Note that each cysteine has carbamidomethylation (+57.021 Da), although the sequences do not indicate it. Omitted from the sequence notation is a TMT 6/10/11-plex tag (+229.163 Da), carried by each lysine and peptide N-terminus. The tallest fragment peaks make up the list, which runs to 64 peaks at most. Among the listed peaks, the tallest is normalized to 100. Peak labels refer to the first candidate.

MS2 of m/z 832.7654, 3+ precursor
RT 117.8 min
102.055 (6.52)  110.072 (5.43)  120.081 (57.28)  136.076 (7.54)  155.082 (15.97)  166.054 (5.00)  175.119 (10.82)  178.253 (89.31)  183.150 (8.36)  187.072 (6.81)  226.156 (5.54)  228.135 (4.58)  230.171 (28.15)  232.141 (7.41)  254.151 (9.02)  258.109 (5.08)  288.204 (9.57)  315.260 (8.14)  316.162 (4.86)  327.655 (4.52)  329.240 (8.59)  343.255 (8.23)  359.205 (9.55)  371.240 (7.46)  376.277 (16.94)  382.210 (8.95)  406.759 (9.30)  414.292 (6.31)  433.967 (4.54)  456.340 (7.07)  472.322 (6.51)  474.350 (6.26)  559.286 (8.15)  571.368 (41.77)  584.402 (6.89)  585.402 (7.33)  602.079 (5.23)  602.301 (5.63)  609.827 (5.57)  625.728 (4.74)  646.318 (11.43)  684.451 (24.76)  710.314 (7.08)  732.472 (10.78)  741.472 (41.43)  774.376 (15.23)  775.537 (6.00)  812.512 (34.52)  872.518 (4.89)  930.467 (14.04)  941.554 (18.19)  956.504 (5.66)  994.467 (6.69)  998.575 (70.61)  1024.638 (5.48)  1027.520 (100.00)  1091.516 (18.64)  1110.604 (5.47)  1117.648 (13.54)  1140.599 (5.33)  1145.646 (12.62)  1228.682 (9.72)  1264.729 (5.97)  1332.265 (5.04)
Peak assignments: 175.119 is y1, 710.314 is y6, 994.467 is y9, 1091.516 is y10, 343.255 is b1, 456.340 is b2, 571.368 is b3, 684.451 is b4, 741.472 is b5, 812.512 is b6, 941.554 is b7, 998.575 is b8, 1145.646 is b9, 359.205 is y3-CH4SO, 559.286 is y5-CH4SO, 646.318 is y6-CH4SO, 774.376 is y7-CH4SO, 930.467 is y9-CH4SO, 1027.520 is y10-CH4SO, 1140.599 is y11-CH4SO, 1228.682 is b10-CH4SO, 315.260 is a1, 1117.648 is a9, 254.151 is PGV internal, 258.109 is GAE internal, 382.210 is PGVQ internal, 102.055 is E immonium, 120.081 is F immonium, 230.171 is tag ion
What it could be:
* LLDIGAEGFM[+15.9949]IPGVQSAETM[+15.9949]R, high, 99%
Molecular formula: C105[13C]4H179N26[15N]O35S2
Theoretical neutral mass: 2495.2603 Da
Cleavages seen: 13 of 20
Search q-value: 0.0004
Precursor neutral mass: 2495.274 Da
Order taken from the database: M10-I11, G13-Q15, S16-M20

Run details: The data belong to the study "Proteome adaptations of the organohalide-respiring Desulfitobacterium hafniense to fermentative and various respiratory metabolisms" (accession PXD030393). Species: Desulfitobacterium hafniense DCB-2. Sample conditions: strain: DCB-2; material: cells; extract: OFF-Gel peptide fraction; fraction: 01. Protein digestion was performed with trypsin. The fragmentation method was HCD, and the measurements were made on Orbitrap Fusion Lumos.